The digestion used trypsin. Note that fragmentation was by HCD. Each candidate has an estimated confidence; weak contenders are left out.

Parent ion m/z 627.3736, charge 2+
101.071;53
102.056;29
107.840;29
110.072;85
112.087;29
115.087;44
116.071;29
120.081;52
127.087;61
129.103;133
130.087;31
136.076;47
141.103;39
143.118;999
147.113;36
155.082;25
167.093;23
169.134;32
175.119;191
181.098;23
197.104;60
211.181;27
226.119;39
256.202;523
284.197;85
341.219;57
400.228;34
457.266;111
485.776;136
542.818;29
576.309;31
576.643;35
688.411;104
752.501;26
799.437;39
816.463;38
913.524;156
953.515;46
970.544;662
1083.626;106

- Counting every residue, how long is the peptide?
  A total of 11 residues.

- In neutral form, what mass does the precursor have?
  It comes to 1252.733 Da, via (m/z − 1.00728) × 2.

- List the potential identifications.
  - [+57.0215]-ILGPQGNTIKR (85%)

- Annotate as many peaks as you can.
  101.071 imm(Q); 112.087 imm(R-NH3); 127.087 internal-GP-CO; 143.118 a1; 155.082 internal-GP; 175.119 y1; 226.119 internal-PQ; 256.202 a2; 284.197 b2; 341.219 b3; 400.228 y7-NH3^2+; 457.266 y8^2+; 485.776 y9^2+; 688.411 y6; 799.437 y7-NH3; 816.463 y7; 913.524 y8; 953.515 y9-NH3; 970.544 y9; 1083.626 y10

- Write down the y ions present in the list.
  y1, y6, y7, y8, y9 and y10.

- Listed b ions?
  b2 and b3.

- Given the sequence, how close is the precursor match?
  Referenced to the computed m/z of 627.3699, the error is +6.0 ppm.